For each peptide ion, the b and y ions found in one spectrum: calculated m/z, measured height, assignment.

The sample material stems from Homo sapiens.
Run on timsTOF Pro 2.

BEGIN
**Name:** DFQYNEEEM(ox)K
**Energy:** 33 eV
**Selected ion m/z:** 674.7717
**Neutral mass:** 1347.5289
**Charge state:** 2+
263.103 100 b2
294.148 39 y2
391.161 58 b3
423.191 30 y3
552.233 50 y4
554.225 95 b4
681.276 75 y5
795.319 73 y6
797.310 30 b6
958.382 59 y7
1086.441 30 y8
END

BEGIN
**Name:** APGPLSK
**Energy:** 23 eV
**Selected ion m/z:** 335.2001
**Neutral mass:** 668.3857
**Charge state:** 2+
234.145 24 y2
347.229 34 y3
444.282 35 y4
501.303 100 y5
598.356 43 y6
END

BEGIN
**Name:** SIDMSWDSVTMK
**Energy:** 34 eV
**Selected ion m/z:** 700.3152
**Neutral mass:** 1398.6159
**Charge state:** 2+
201.123 10 b2
278.153 11 y2
316.150 100 b3
379.201 57 y3
447.191 30 b4
478.269 20 y4
534.223 33 b5
565.301 19 y5
680.328 24 y6
720.302 12 b6
866.408 31 y7
922.361 9 b8
953.440 22 y8
1084.480 11 y9
1199.507 31 y10
END

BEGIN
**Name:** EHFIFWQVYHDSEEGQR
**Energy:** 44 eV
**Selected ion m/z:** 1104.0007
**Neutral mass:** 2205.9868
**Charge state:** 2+
303.178 65 y2
360.199 67 y3
414.177 32 b3
489.242 38 y4
527.261 82 b4
618.284 56 y5
705.316 100 y6
820.343 31 y7
988.468 44 b7
1087.536 31 b8
1120.465 43 y9
1533.672 28 y12
END

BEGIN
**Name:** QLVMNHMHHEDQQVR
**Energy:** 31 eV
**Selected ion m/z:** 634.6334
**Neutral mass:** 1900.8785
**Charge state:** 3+
341.218 60 b3
456.220 44 y7 2+
496.234 71 b8 2+
524.750 55 y8 2+
530.305 68 y4
590.270 60 y9 2+
629.284 40 b10 2+
645.331 30 y5
658.799 65 y10 2+
715.821 68 y11 2+
774.374 13 y6
781.341 100 y12 2+
830.875 30 y13 2+
911.433 39 y7
1048.492 39 y8
END